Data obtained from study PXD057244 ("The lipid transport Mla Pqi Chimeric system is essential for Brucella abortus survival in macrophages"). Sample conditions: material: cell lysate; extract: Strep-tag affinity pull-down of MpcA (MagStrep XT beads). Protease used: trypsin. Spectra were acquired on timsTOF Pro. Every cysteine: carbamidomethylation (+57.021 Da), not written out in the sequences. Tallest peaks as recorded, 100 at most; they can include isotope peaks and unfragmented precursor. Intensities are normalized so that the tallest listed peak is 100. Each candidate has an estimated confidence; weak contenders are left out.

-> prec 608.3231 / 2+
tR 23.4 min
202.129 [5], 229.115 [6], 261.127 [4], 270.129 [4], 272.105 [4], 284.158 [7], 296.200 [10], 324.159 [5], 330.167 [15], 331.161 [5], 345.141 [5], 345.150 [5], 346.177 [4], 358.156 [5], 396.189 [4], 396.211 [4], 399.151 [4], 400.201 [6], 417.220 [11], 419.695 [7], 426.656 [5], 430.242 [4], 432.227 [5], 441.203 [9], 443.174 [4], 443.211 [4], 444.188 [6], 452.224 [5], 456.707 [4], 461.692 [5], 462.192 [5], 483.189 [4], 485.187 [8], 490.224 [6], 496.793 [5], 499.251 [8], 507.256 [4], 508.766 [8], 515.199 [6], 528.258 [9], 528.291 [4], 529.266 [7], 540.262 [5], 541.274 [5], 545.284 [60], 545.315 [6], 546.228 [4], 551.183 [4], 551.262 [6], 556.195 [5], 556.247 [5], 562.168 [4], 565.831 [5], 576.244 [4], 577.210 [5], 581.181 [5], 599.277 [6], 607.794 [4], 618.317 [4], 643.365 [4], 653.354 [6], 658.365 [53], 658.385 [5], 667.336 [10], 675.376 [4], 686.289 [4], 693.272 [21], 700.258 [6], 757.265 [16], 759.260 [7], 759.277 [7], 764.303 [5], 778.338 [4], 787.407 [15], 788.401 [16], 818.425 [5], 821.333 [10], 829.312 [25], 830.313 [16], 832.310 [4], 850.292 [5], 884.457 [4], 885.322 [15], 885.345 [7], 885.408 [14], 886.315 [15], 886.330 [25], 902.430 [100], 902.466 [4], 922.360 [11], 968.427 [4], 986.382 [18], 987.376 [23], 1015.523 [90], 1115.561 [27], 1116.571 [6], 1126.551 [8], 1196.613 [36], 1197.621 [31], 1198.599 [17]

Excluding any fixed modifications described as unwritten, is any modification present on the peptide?
No reportable modification.

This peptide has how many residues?
Residue count: 10.

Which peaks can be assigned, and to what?
417.220 [y3] | 545.284 [y4] | 658.365 [y5] | 787.407 [y6] | 902.430 [y7] | 1015.523 [y8] | 400.201 [y3-17] | 528.258 [y4-17] | 885.408 [y7-17] | 443.211 [y7-17^2] | 499.251 [y8-18^2] | 296.200 [b3-18] | 540.262 [b5-18] | 653.354 [b6-18] | 330.167 [internal-TLD] | 529.266 [y4-17 iso1]

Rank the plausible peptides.
VTLDEIQNQR (0.99)

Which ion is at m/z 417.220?
The ion y3 accounts for m/z 417.220: the last 3 residues (NQR), charge 1+.